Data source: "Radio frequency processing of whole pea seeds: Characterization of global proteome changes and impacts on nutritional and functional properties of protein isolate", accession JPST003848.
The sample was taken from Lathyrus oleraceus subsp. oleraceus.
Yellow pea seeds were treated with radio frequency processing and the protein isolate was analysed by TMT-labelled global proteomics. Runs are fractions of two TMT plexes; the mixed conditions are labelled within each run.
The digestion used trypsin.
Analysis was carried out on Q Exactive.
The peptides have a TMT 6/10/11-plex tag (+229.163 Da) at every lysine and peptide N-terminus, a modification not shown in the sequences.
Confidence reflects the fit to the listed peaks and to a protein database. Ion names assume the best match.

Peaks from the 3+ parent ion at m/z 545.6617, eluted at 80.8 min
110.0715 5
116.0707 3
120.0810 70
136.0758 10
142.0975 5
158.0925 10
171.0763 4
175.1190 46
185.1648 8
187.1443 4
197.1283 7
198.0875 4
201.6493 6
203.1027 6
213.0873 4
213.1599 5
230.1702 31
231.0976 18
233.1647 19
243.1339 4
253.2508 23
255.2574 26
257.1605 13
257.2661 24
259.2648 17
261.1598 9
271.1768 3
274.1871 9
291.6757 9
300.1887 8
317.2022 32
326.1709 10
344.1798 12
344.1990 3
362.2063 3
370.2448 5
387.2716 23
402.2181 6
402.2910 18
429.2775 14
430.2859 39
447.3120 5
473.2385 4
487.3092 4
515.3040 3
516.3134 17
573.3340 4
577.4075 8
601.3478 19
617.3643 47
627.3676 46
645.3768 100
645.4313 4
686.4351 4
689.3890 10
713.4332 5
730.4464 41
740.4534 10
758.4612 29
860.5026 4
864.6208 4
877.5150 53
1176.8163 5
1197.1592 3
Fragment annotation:
120.08 F immonium
158.09 y1-17
175.12 y1
185.16 internal LV-28
203.10 internal TE-28
213.09 internal TE-18
213.16 internal LV
230.17 cleaved tag
231.10 internal TE
233.16 internal LF-28
243.13 internal EL
257.16 y2-17
261.16 internal LF
274.19 y2
317.20 b1
326.17 internal LTE-18
344.18 internal LTE
344.20 internal TLF-18
362.21 internal TLF
370.24 y3-17
387.27 y3
402.29 a2
430.29 b2
516.31 y4
617.36 y5
627.37 b4-18
645.38 b4
730.45 y6
740.45 b5-18
758.46 b5
877.52 y7
Matches:
1. SINTLFLTELVR, 0.99
Modifications: only the fixed ones; Molecular formula: C72[13C]4H128N17[15N]O21; Calculated monoisotopic mass: 1633.9606 Da; Precursor error: +1.6 ppm; Explained intensity: 74%; From protein: 4Fe-4S ferredoxin-type domain-containing protein (KIW84_046175, A0A9D5AST5); Observed mass: 1633.963 Da; Residues the ladder does not order: N3-T4